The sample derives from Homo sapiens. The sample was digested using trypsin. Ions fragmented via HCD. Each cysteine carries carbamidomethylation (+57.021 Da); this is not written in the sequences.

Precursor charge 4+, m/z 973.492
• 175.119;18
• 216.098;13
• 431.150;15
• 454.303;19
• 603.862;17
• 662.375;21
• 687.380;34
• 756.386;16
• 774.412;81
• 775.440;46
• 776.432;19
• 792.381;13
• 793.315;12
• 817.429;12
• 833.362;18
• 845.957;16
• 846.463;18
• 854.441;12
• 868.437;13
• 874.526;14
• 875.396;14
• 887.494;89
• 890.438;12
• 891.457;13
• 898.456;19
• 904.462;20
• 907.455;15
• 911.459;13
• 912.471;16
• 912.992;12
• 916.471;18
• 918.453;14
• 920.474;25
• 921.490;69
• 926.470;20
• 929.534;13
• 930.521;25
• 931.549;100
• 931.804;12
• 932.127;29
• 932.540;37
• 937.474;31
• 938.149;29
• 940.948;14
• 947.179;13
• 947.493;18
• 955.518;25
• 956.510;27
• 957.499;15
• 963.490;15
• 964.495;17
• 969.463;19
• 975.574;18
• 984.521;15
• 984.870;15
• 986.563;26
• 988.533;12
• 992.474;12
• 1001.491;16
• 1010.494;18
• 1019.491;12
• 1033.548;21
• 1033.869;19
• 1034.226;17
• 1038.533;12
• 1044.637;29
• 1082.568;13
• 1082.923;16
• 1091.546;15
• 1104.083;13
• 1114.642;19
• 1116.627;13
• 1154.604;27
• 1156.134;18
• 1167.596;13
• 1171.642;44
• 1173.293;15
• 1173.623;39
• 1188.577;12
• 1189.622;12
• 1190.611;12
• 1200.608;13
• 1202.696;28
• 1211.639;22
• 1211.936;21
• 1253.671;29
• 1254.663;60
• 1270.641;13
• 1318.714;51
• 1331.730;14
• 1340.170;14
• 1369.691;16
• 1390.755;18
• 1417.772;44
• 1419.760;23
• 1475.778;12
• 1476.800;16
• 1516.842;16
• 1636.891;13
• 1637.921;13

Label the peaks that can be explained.
y1 +R = 175.12, y6 = 687.38, y7 +S = 774.41, y8 +I = 887.49, y9 +V = 986.56, y10 +Q = 1114.64, y11 +G = 1171.64, y12 +F = 1318.71, y13 +V = 1417.77, y14 +V = 1516.84, y19^2 = 1038.53, y23^2 = 1254.66, y26^2 +TTK = 1419.76, y27^3 +I = 984.52, y28^3 +F = 1033.55, y29^3 +F = 1082.57, y32^3 +GSQ = 1173.29, b4 = 431.15, b7 +SQF = 793.32, b21^3 = 792.38, b24^3 +VVF = 907.46, b25^3 +G = 926.47, y7-H2O = 756.39, y11-NH3 = 1154.60, y15-NH3 = 1636.89, y32^3+i = 1173.62

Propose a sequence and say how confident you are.
(carb)-DTNGSQFFITTKPTPHLDGHHVVFGQVISGQEVVR, probability 0.99

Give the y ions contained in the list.
y1, y6, y7, y8, y9, y10, y11, y12, y13, y14, y19, y23, y26, y27, y28, y29 and y32.

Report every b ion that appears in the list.
b4, b7, b21, b24 and b25.